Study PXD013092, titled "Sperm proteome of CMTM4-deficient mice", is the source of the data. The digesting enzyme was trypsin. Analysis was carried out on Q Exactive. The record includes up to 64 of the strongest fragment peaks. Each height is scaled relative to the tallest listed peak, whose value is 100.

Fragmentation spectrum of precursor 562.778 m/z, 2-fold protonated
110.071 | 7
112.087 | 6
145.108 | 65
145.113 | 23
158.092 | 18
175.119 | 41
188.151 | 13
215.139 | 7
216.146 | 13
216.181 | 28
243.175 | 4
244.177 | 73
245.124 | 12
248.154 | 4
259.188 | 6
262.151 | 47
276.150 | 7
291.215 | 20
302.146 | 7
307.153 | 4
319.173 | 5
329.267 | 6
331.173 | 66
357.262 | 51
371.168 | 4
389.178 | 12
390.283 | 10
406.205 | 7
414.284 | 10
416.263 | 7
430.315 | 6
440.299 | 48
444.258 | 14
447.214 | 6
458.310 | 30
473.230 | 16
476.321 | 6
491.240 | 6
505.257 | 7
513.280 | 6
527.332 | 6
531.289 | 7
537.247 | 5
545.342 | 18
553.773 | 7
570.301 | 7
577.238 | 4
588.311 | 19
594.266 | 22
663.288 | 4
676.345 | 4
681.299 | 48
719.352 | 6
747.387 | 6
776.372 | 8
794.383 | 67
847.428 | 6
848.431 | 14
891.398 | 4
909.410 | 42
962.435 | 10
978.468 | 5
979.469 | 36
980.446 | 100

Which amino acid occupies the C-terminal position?
Arginine [R].

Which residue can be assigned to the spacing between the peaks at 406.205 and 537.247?
Gap 131.042: methionine (M), residue mass 131.040.

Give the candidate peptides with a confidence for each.
[iTRAQ4plex]-ADLSGMSGSR
Reliability: 99%
Other possibilities: none

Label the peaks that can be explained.
112.087 immonium R-NH3; 145.108 whole tag; 158.092 y1-NH3; 175.119 y1; 188.151 a1; 216.146 b1; 245.124 y2-NH3; 262.151 y2; 302.146 y3-NH3; 319.173 y3; 331.173 b2; 389.178 y4-NH3; 406.205 y4; 416.263 a3; 444.258 b3; 513.280 b4-H2O; 531.289 b4; 537.247 y5; 553.773 prec-H2O++; 570.301 b5-H2O; 577.238 y6-NH3; 588.311 b5; 594.266 y6; 663.288 y7-H2O; 681.299 y7; 719.352 b6; 776.372 y8-H2O; 794.383 y8; 891.398 y9-H2O; 909.410 y9

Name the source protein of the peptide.
Leukocyte elastase inhibitor A (Serpinb1a, Q9D154), residues 302 to 311 (other genes whose proteins hold it: 2).

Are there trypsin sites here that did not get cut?
None.

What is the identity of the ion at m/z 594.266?
The m/z 594.266 peak is y6, meaning the last 6 residues (GMSGSR), charge 1+.

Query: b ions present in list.
b1, b2, b3, b4, b5 and b6.